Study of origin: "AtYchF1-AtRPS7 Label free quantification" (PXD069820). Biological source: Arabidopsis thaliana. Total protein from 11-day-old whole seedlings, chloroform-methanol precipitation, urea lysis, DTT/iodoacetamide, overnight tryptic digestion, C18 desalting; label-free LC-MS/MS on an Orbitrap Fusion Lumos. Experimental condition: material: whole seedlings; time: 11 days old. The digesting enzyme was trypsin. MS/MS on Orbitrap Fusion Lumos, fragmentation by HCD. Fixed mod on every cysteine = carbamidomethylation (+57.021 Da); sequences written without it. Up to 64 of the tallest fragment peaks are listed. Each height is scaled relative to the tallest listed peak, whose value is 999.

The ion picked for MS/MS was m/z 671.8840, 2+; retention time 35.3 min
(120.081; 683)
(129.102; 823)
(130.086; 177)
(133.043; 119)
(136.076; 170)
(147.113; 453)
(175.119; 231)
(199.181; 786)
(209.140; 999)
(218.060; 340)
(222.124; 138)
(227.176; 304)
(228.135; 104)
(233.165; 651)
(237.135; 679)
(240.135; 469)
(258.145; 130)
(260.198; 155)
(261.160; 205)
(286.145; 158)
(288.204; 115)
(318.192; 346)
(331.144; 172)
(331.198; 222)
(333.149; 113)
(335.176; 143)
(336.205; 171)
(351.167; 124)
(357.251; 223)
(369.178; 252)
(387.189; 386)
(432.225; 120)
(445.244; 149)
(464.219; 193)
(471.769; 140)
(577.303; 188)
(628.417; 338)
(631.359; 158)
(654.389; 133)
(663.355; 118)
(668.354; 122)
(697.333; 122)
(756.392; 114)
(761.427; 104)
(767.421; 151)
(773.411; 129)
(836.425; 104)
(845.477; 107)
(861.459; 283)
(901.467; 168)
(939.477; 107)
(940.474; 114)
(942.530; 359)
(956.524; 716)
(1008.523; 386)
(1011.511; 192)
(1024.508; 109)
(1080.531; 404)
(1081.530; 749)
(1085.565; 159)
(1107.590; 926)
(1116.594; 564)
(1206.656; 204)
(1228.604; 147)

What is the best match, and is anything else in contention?
1. LISSPSSIINPSK	almost certain

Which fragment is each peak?
- 129.10: y1-18
- 130.09: y1-17
- 147.11: y1
- 199.18: a2
- 227.18: b2
- 331.20: y3
- 445.24: y4
- 471.77: y9^2+
- 654.39: y6-17
- 845.48: y8
- 942.53: y9
- 1116.59: y11

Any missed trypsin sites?
Zero.

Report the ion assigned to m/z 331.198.
m/z 331.198 is y3: the last 3 residues (PSK), charge 1+.

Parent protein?
Prolyl 4-hydroxylase 2 (P4H2, F4JAU3), residues 25 to 37 (shared; other genes: 3).